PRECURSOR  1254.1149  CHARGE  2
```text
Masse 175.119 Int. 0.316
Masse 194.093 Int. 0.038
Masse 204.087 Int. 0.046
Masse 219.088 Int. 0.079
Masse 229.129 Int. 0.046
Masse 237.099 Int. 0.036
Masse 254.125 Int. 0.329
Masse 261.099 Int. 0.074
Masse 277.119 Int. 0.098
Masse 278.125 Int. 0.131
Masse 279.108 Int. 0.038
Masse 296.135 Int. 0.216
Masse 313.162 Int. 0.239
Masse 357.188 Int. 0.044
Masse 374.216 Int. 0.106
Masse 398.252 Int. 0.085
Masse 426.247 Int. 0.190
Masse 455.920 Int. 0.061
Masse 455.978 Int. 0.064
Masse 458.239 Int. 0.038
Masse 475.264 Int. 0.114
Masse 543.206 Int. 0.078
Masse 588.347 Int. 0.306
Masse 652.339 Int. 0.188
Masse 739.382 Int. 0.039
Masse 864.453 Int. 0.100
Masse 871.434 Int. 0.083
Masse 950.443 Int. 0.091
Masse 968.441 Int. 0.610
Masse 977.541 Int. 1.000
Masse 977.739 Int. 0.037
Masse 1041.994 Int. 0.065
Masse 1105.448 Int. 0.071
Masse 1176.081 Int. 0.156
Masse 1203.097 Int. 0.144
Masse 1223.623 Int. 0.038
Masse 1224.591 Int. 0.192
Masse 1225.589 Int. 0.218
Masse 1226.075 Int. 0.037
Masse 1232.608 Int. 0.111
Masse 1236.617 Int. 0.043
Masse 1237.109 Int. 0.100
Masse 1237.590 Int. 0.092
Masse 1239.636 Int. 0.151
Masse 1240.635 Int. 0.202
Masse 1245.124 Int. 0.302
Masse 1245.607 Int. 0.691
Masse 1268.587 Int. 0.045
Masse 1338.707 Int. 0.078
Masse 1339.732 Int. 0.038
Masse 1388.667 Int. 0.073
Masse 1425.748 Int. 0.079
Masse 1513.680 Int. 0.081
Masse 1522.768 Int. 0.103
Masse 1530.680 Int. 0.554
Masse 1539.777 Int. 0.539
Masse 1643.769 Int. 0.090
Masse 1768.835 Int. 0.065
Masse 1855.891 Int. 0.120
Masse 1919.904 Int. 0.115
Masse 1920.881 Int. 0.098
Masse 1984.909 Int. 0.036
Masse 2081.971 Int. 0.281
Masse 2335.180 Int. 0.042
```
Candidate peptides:
  (ac)-NRIPESGGDNSVFDIFELTGAAR (99%)
Molecular formula: C108H167N31O38 | Monoisotopic mass: 2506.2088 Da | Mass error: +2.6 ppm | Intensity explained: 76% | Cleavages seen: 16 of 22 | Source protein: Thrombospondin-1 (THBS1, P07996) | Species: Homo sapiens | Measured neutral mass: 2506.215 Da | Order not shown by the fragments: G7-D9, F13-D14, F16-E17, G20-A22
Peak assignments:
```text
Masse 175.119 Int. 0.316 [y1]
Masse 194.093 Int. 0.038 [?]
Masse 204.087 Int. 0.046 [?]
Masse 219.088 Int. 0.079 [?]
Masse 229.129 Int. 0.046 [y2-NH3]
Masse 237.099 Int. 0.036 [?]
Masse 254.125 Int. 0.329 [?]
Masse 261.099 Int. 0.074 [?]
Masse 277.119 Int. 0.098 [internal FE]
Masse 278.125 Int. 0.131 [?]
Masse 279.108 Int. 0.038 [?]
Masse 296.135 Int. 0.216 [b2-NH3]
Masse 313.162 Int. 0.239 [b2]
Masse 357.188 Int. 0.044 [y4-NH3]
Masse 374.216 Int. 0.106 [y4]
Masse 398.252 Int. 0.085 [a3]
Masse 426.247 Int. 0.190 [b3]
Masse 455.920 Int. 0.061 [?]
Masse 455.978 Int. 0.064 [?]
Masse 458.239 Int. 0.038 [y5-NH3]
Masse 475.264 Int. 0.114 [y5]
Masse 543.206 Int. 0.078 [internal PESGGD]
Masse 588.347 Int. 0.306 [y6]
Masse 652.339 Int. 0.188 [b5]
Masse 739.382 Int. 0.039 [b6]
Masse 864.453 Int. 0.100 [y8]
Masse 871.434 Int. 0.083 [?]
Masse 950.443 Int. 0.091 [b9-H2O]
Masse 968.441 Int. 0.610 [b9]
Masse 977.541 Int. 1.000 [y9]
Masse 977.739 Int. 0.037 [?]
Masse 1041.994 Int. 0.065 [?]
Masse 1105.448 Int. 0.071 [?]
Masse 1176.081 Int. 0.156 [y22(2+)]
Masse 1203.097 Int. 0.144 [?]
Masse 1223.623 Int. 0.038 [?]
Masse 1224.591 Int. 0.192 [?]
Masse 1225.589 Int. 0.218 [?]
Masse 1226.075 Int. 0.037 [?]
Masse 1232.608 Int. 0.111 [?]
Masse 1236.617 Int. 0.043 [?]
Masse 1237.109 Int. 0.100 [?]
Masse 1237.590 Int. 0.092 [?]
Masse 1239.636 Int. 0.151 [y11]
Masse 1240.635 Int. 0.202 [y11 13C]
Masse 1245.124 Int. 0.302 [precursor-H2O(2+)]
Masse 1245.607 Int. 0.691 [precursor-NH3(2+)]
Masse 1268.587 Int. 0.045 [b12]
Masse 1338.707 Int. 0.078 [y12]
Masse 1339.732 Int. 0.038 [?]
Masse 1388.667 Int. 0.073 [?]
Masse 1425.748 Int. 0.079 [y13]
Masse 1513.680 Int. 0.081 [b14-NH3]
Masse 1522.768 Int. 0.103 [y14-NH3]
Masse 1530.680 Int. 0.554 [b14]
Masse 1539.777 Int. 0.539 [y14]
Masse 1643.769 Int. 0.090 [b15]
Masse 1768.835 Int. 0.065 [y17]
Masse 1855.891 Int. 0.120 [y18]
Masse 1919.904 Int. 0.115 [b17]
Masse 1920.881 Int. 0.098 [?]
Masse 1984.909 Int. 0.036 [y19]
Masse 2081.971 Int. 0.281 [y20]
Masse 2335.180 Int. 0.042 [?]
```

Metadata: The sample is from Homo sapiens. The sample: health: Merkel cell carcinoma; material: extracellular vesicles (exosomes) from cell culture; strain: MCC13. Fragmented by HCD.